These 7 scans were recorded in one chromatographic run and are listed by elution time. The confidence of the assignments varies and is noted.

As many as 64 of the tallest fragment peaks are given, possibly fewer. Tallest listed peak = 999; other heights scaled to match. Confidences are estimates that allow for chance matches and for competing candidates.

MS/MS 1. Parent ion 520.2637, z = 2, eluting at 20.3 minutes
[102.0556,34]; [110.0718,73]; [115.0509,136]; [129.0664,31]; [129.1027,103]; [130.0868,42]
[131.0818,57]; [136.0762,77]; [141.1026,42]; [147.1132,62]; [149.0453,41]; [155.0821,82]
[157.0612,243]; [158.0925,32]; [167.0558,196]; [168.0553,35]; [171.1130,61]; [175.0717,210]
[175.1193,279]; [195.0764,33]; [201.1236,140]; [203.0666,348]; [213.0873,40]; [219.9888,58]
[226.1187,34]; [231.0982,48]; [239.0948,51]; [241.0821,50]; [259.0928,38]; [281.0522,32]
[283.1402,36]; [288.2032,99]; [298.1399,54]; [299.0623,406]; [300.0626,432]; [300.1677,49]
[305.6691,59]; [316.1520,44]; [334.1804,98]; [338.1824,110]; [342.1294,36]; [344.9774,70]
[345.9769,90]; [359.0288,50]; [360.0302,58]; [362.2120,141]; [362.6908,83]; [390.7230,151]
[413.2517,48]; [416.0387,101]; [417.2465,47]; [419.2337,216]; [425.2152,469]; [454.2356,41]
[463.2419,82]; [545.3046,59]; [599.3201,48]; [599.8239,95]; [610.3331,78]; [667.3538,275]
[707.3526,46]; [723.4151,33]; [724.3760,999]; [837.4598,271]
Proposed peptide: SDLGK[GG]SYR
P(correct): 99%
Runners-up: none
Modifications: a diglycine remnant of ubiquitin on K5; Precursor error: +3.3 ppm; Intensity explained: 49%; Bonds covered: 6 of 7; Species: Homo sapiens; Measured neutral mass: 1038.513 Da; Peptide ends: one end was not made by the enzyme
Peak annotations:
y5 724.3760
y3 425.2152
b2 203.0666
y1 175.1193
y4 667.3538
y6 837.4598
y6²⁺ 419.2337
a2 175.0717
y2 338.1824
y4²⁺ 334.1804
y5²⁺ 362.6908
immonium Y 136.0762
internal-LG 171.1130
b3-H2O 298.1399
internal-GK[GG] 300.1677
internal-LGK[GG] 413.2517
y5-NH3 707.3526
b3 316.1520
y1-NH3 158.0925

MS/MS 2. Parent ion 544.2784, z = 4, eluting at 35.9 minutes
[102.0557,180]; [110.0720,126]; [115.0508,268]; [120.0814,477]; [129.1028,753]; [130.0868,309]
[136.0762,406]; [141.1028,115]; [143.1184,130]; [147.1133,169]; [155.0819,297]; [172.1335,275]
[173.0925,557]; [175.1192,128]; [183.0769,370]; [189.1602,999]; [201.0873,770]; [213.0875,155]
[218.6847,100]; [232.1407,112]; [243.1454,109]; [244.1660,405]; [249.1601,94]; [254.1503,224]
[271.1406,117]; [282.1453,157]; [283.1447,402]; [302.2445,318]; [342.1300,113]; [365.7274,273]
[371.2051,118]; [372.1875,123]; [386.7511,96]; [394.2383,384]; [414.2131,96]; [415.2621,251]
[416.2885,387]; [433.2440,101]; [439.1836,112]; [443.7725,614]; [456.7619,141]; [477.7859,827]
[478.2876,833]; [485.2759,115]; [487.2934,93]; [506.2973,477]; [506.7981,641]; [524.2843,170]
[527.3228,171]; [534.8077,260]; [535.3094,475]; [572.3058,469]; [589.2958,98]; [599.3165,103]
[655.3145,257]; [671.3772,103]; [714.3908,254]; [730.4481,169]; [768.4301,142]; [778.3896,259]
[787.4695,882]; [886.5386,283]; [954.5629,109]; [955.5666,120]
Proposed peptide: YIHK[GG]PTNPDEPPVAEQPK
P(correct): 90%
Runners-up: none
Modifications: a diglycine remnant of ubiquitin on K4; Precursor error: +1.9 ppm; Intensity explained: 19%; Bonds covered: 7 of 17; Species: Homo sapiens; Measured neutral mass: 2173.084 Da
Peak annotations:
y1-H2O 129.1028
y5 572.3058
immonium Y 136.0762
y2 244.1660
y1-NH3 130.0868
b10²⁺ 655.3145
immonium E 102.0557
y1 147.1133
y7 768.4301
immonium H 110.0720
y6 671.3772
y8²⁺ 433.2440
b3 414.2131
a2 249.1601

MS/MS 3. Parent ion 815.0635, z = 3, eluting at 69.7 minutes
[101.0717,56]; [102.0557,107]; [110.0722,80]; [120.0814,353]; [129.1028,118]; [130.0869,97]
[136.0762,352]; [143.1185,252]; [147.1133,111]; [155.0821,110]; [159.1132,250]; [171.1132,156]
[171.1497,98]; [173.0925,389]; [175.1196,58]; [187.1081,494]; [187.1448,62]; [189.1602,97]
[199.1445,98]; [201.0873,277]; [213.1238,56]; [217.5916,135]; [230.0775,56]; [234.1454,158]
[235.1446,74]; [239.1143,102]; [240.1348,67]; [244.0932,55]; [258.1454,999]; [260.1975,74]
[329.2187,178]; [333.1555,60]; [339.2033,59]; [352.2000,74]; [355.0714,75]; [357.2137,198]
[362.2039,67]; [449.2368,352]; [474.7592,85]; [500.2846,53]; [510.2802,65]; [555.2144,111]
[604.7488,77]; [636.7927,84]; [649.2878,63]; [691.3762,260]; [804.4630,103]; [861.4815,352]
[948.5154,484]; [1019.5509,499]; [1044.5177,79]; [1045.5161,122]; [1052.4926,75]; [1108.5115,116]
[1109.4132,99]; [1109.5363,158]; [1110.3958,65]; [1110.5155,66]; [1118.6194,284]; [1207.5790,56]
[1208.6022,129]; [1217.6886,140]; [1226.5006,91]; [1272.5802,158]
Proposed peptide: AEN[Deamidated]GFQDNYSVVVASGLK[GG]SQSK
P(correct): 70%
Runners-up: AENGFQDN[Deamidated]YSVVVASGLK[GG]SQSK (15%)
Species: Homo sapiens; Measured neutral mass: 2442.169 Da
Peak annotations under the best match:
internal-VAS 258.1454
y9 1019.5509
internal-SV 187.1081
y8 948.5154
a2 173.0925
immonium F 120.0814
immonium Y 136.0762
y7 861.4815
y4 449.2368
y10 1118.6194
b2 201.0873
y5 691.3762
internal-VA-CO 143.1185
internal-SV-CO 159.1132
internal-VVAS 357.2137
y2 234.1454
internal-VA 171.1132
y11 1217.6886
y1-H2O 129.1028
y1 147.1133
immonium E 102.0557
y6 804.4630
b10-H2O 1109.4132
internal-VV-CO 171.1497
internal-VV 199.1445
y1-NH3 130.0869
b11 1226.5006
y8²⁺ 474.7592
y3 362.2039
internal-VAS-H2O 240.1348
b10-NH3 1110.3958
y9²⁺ 510.2802
internal-GFQ 333.1555
internal-DN 230.0775
immonium Q 101.0717
internal-QD 244.0932
internal-SGLK[GG] 500.2846

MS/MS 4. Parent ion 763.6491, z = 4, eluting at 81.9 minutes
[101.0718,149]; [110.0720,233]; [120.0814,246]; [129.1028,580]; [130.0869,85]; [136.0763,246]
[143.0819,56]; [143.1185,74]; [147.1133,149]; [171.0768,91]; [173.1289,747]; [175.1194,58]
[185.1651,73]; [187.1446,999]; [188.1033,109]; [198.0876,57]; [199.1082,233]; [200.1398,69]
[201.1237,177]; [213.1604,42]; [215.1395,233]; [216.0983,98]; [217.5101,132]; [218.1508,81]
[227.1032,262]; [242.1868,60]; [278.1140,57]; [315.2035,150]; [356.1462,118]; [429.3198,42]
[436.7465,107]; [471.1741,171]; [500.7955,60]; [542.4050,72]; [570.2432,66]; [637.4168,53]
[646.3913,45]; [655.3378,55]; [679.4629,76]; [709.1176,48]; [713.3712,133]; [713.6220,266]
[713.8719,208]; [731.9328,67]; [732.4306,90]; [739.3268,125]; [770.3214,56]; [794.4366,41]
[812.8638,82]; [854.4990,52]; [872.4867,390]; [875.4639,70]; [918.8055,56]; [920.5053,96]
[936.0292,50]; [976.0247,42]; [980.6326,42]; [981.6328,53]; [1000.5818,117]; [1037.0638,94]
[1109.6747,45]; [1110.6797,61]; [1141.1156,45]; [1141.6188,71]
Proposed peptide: SLPEEDVAEIQHAEEFLIKPESK[GG]VAK selected as M+1
P(correct): 90%
Runners-up: none
Modifications: a diglycine remnant of ubiquitin on K23; Intensity explained: 51%; Bonds covered: 9 of 25; Species: Homo sapiens; Measured neutral mass: 3050.567 Da (M+1 peak)
Peak annotations:
a2 173.1289
y1-H2O 129.1028
y7 872.4867
y24⁴⁺ isotope 713.6220
immonium F 120.0814
immonium H 110.0720
y24⁴⁺ 2nd isotope 713.8719
b2 201.1237
internal-PEED 471.1741
y1 147.1133
immonium Q 101.0718
y24⁴⁺ 713.3712
internal-PEE 356.1462
y8 1000.5818
y7²⁺ 436.7465
y15²⁺ 920.5053
y1-NH3 130.0869
y2 218.1508
y19²⁺ isotope 1141.6188
y22³⁺ 875.4639
y2-H2O 200.1398
internal-PEEDV 570.2432
y8²⁺ 500.7955
y5 646.3913
y19²⁺ 1141.1156
y16-NH3²⁺ 976.0247

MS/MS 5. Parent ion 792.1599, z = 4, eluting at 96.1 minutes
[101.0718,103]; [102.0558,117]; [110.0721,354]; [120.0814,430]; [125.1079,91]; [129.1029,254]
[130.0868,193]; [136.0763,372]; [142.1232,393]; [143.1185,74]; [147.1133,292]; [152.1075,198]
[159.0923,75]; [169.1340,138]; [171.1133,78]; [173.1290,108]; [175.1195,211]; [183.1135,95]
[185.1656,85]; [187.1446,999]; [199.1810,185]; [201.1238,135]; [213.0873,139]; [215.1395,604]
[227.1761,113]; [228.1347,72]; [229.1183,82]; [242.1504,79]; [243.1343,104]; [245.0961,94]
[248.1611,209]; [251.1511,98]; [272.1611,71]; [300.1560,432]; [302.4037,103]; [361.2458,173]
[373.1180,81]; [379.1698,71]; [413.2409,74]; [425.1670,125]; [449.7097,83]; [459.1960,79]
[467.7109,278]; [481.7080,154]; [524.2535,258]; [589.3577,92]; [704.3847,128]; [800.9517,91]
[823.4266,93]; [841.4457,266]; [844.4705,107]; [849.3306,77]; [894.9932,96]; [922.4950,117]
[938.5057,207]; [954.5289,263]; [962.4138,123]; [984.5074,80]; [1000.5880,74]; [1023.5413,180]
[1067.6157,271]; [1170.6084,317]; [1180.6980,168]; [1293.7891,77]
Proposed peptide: LTPDC[Carbamidomethyl]SK[GG]M[Oxidation]LISTSSGYLLILHDLDLTK selected as M+1
P(correct): 98%
Runners-up: none
Modifications: carbamidomethylation on C5, a diglycine remnant of ubiquitin on K7 and oxidation on M8; Intensity explained: 57%; Bonds covered: 15 of 26; Species: Homo sapiens; Measured neutral mass: 3164.610 Da (M+1 peak)
Peak annotations:
a2 187.1446
b2 215.1395
immonium Y 136.0763
immonium H 110.0721
y1 147.1133
y9 1067.6157
y7 841.4457
y8 954.5289
y1-H2O 129.1029
y2 248.1611
y17²⁺ 938.5057
y1-NH3 130.0868
internal-LI-CO 199.1810
y3 361.2458
y10 1180.6980
internal-PD 213.0873
internal-IS 201.1238
y6 704.3847
internal-LI 227.1761
internal-IS-CO 173.1290
y15²⁺ 844.4705
internal-LH 251.1511
y16²⁺ 894.9932
internal-IS-H2O 183.1135
y7-H2O 823.4266
y5 589.3577
y14²⁺ 800.9517
b7-H2O²⁺ 449.7097
internal-DL 229.1183
internal-PDC[Carbamidomethyl] 373.1180
y11 1293.7891
internal-PDC[Carbamidomethyl]SK[GG]M[Oxidation] 849.3306

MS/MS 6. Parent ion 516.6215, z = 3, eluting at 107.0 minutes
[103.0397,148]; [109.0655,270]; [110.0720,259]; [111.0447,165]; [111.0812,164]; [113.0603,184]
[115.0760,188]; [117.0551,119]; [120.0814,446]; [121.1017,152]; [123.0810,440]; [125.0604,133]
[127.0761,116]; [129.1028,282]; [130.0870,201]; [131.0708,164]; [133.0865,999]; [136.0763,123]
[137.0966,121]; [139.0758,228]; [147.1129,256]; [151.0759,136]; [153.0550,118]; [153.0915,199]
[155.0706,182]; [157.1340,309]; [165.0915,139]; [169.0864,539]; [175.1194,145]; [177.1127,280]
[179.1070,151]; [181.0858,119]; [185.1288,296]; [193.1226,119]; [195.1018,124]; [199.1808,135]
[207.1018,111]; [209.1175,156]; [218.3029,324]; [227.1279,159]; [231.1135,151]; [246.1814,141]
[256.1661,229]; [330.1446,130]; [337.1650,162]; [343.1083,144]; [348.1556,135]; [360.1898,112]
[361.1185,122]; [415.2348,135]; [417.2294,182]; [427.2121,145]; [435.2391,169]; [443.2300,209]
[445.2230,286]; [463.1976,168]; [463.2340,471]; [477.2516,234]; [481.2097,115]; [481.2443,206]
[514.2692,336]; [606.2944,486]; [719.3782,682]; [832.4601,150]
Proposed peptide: EFALALAILEC[Carbamidomethyl]AVK
P(correct): 99%
Runners-up: none
Modifications: carbamidomethylation on C11; Precursor error: -0.1 ppm; Intensity explained: 30%; Bonds covered: 7 of 13; Species: Homo sapiens; Measured neutral mass: 1546.843 Da
Peak annotations:
y6 719.3782
y5 606.2944
immonium F 120.0814
b5-H2O 514.2692
y1-H2O 129.1028
y1 147.1129
y4 477.2516
internal-ALA 256.1661
b4-H2O 443.2300
y1-NH3 130.0870
y7 832.4601
internal-EC[Carbamidomethyl]A-H2O 343.1083
y2 246.1814
b3 348.1556
b3-H2O 330.1446
internal-EC[Carbamidomethyl]A 361.1185
y6²⁺ 360.1898

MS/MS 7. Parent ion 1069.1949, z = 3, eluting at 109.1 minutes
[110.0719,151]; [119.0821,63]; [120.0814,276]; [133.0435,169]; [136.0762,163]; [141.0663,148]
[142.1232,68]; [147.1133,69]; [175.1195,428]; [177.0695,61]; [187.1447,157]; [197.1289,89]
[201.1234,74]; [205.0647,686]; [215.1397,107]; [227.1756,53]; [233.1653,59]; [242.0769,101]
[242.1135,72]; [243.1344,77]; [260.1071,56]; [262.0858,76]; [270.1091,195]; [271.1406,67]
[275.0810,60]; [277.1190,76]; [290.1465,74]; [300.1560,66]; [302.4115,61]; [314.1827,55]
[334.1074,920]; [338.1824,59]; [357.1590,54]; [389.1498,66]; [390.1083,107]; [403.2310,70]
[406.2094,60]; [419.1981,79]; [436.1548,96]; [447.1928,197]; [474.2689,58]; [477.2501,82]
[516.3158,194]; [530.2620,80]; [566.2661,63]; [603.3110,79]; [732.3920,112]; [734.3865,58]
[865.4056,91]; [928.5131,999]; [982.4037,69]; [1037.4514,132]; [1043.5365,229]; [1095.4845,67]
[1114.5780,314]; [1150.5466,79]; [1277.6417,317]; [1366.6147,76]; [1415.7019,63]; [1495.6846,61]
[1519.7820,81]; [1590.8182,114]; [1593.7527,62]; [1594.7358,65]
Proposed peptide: M[Oxidation]GELFEC[Carbamidomethyl]VLFTASLAK[GG]YADPVTDLLDR selected as M+1
P(correct): 99%
Runners-up: none
Modifications: oxidation on M1, carbamidomethylation on C7 and a diglycine remnant of ubiquitin on K16; Intensity explained: 76%; Bonds covered: 16 of 26; Species: Homo sapiens; Measured neutral mass: 3204.563 Da (M+1 peak)
Peak annotations:
y8 928.5131
b3 334.1074
b2 205.0647
y1 175.1195
y11 1277.6417
y10 1114.5780
immonium F 120.0814
y9 1043.5365
b4 447.1928
b3-CH4SO 270.1091
y4 516.3158
immonium C(cam) 133.0435
immonium Y 136.0762
b2-CH4SO 141.0663
y13 1590.8182
y6 732.3920
internal-EL-CO 215.1397
internal-PV 197.1289
internal-AK[GG]Y 477.2501
y12 1519.7820
b5-CH4SO 530.2620
a4 419.1981
internal-EL 243.1344
internal-FE 277.1190
y2 290.1465
internal-SL 201.1234
y3 403.2310
b8 982.4037
b9 1095.4845
internal-EC[Carbamidomethyl]V 389.1498
internal-GEL 300.1560
a2 177.0695
internal-K[GG]Y 406.2094
internal-C[Carbamidomethyl]V 260.1071
internal-AK[GG] 314.1827
internal-LL 227.1756

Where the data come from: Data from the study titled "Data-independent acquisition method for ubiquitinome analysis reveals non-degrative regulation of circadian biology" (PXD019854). Organism of origin: Homo sapiens. Sample conditions: strain: U2OS; material: cells; treatment: MG132 (proteasome inhibitor); dose: 10 µM; time: 4 h; medium: DMEM with 10% fetal bovine serum; extract: diGly (K-ε-GG) antibody enrichment; fraction: pool P2. The sample was digested using trypsin. Note that the data were acquired on Q Exactive with HCD fragmentation.